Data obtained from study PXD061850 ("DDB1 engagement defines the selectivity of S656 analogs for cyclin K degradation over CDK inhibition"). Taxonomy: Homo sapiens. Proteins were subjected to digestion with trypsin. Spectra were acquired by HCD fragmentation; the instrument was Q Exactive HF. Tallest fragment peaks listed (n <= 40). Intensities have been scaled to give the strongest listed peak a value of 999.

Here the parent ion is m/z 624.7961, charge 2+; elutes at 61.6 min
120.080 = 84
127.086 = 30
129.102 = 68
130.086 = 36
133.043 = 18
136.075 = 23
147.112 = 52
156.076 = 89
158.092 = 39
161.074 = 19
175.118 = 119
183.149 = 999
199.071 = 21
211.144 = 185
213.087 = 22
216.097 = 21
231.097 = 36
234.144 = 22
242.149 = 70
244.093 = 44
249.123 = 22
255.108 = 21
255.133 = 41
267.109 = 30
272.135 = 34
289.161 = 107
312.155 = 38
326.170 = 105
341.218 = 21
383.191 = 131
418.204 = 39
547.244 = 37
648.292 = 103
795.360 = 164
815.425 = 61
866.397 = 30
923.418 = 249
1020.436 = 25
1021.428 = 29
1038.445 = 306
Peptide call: [+26.0157]-ALDGAFTEENR 80%
Fragment ions:
120.080 → F immonium
158.092 → y1-17
175.118 → y1
183.149 → a2
211.144 → b2
213.087 → int TE-18
216.097 → int EN-28
231.097 → int TE
244.093 → int EN
249.123 → int FT
272.135 → y2-17
289.161 → y2
326.170 → b3
383.191 → b4
418.204 → y3
547.244 → y4
648.292 → y5
795.360 → y6
866.397 → y7
923.418 → y8
1020.436 → y9-18
1021.428 → y9-17
1038.445 → y9